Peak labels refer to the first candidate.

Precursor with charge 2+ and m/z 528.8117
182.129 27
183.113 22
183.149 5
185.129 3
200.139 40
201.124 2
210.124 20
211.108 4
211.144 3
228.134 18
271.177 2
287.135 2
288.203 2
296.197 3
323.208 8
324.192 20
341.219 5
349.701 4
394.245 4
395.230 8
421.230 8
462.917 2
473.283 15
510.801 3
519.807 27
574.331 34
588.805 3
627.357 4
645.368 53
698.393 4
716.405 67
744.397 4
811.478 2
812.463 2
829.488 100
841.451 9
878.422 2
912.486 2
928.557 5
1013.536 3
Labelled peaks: 288.203 y2+ +IR, 473.283 y4+ +GQ, 574.331 y5+ +T, 645.368 y6+ +A, 716.405 y7+ +A, 829.488 y8+ +L, 928.557 y9+ +V, 228.134 b2+ +QV, 341.219 b3+ +L, 271.177 y2-NH3+, 627.357 y6-H2O+, 698.393 y7-H2O+, 349.701 y7-H2O++, 811.478 y8-H2O+, 812.463 y8-NH3+, 210.124 b2-H2O+, 211.108 b2-NH3+, 323.208 b3-H2O+, 324.192 b3-NH3+, 394.245 b4-H2O+, 395.230 b4-NH3+, 200.139 a2+, 519.807 precursor-H2O++, 185.129 int(LA), 287.135 int(TGQ)
First choice: QVLAATGQIR, 99%
Mods: none | Chemical formula: C45H81N15O14 | Monoisotopic mass: 1055.6087 Da | Precursor mass error: +0.1 ppm | Share of listed intensity explained: 82% | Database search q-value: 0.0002 | From protein: Glutamate 5-kinase (proB, Q8KCG4) | Position in protein: 77-86 | Organism: Chlorobaculum tepidum | Measured neutral mass: 1055.609 Da
Apparently also in the isolation window: ISPLYTAPPKTENR [z=3] - 201.124 b2+, 744.397 y6+, 841.451 y7+, 912.486 y8+, 1013.536 y9+

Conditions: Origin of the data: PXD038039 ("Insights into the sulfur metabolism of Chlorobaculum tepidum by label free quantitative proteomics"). Sample origin: Chlorobaculum tepidum TLS. Sample details: material: extracellular sulfur globules; time: 40 hours post incubation. Proteins were cut into peptides with trypsin. Fragmented using HCD.